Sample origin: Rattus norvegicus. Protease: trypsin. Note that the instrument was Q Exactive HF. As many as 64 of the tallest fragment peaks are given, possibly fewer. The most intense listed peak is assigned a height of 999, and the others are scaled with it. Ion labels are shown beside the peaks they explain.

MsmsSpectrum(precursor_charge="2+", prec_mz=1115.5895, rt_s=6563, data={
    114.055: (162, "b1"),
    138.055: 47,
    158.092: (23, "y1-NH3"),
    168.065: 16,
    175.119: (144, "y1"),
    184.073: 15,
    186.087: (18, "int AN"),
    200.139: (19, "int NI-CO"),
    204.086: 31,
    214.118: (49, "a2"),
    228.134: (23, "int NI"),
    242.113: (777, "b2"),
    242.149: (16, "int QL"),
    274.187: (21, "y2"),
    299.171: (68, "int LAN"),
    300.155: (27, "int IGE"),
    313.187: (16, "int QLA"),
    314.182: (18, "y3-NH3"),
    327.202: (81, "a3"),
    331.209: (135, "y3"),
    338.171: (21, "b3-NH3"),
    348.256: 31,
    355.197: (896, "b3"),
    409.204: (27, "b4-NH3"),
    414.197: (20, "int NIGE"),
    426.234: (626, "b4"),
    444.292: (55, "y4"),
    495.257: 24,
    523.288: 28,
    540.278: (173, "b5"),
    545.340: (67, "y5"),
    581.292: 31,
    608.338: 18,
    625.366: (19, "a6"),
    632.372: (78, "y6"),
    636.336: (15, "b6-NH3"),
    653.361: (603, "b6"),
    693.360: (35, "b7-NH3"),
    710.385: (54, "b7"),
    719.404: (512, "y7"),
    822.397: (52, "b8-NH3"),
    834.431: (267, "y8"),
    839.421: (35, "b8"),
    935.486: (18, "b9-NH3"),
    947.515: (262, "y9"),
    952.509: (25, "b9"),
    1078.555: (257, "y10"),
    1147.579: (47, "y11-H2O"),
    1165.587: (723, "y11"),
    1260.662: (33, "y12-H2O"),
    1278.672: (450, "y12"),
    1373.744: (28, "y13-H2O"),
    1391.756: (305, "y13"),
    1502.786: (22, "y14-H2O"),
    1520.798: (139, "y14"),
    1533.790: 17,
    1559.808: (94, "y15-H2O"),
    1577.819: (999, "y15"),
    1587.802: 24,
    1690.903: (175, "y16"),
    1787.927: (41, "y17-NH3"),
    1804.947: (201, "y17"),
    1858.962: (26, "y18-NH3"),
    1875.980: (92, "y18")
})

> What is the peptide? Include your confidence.
[Acetyl]-AQLANIGELLSMLDSSTLGVR
Posterior probability: 99%